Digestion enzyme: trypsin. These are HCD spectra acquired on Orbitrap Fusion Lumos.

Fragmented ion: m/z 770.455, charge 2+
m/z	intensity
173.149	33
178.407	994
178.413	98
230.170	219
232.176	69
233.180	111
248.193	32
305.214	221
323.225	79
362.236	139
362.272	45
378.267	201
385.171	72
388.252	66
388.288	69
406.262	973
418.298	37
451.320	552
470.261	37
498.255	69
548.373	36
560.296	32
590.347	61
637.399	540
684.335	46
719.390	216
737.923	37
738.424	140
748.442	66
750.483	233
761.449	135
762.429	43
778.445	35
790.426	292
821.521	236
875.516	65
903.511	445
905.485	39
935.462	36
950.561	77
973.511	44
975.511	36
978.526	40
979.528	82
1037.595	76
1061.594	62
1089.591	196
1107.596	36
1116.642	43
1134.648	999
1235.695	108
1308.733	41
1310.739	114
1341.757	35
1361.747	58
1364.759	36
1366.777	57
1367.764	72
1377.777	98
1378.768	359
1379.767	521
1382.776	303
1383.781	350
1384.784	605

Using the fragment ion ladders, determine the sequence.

In neutral form, the 2+ precursor at m/z 770.455 has a mass of 1538.895 Da.

y series from the C-terminal end, starting value H2O + H+ (19.018):
y1 451.320: +432.302 = K(+304.21)
y2 637.399: +186.079 = W
y3 750.483: +113.084 = L/I
y4 821.521: +71.038 = A
y5 950.561: +129.040 = E
y6 1037.595: +87.034 = S
y7 1134.648: +97.053 = P
From the last y ion up to MH+: 405.25 = T with the terminal +304.21

Series: b; read from: N-terminus; start: a proton (1.007):
b1 406.262: +405.255 = T with the terminal +304.21
b3 590.347: +184.085 = perhaps P + S (order unknown)
b4 719.390: +129.043 = E
b5 790.426: +71.036 = A
b6 903.511: +113.085 = L/I
b7 1089.591: +186.080 = W
The whole peptide (MH+ - H2O) lies 432.30 above the last b ion, matching K(+304.21)

The peptide in the match is [+304.2071]-TPSEALWK[+304.2071], at 1538.895 Da by calculation. The masses do not tell L from I, so that choice is not read from the ladders.

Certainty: 99%
Assigned peaks:
1134.648  y7
406.262  b1
451.320  y1
637.399  y2
903.511  b6
790.426  b5
821.521  y4
750.483  y3
305.214  intact tag
719.390  b4
378.267  a1
1089.591  b7
761.449  prec-H2O^2
950.561  y5
1037.595  y6
385.171  internal PSEA
498.255  internal PSEAL
875.516  a6
1061.594  a7
590.347  b3
684.335  internal PSEALW
1116.642  y7-H2O
762.429  a5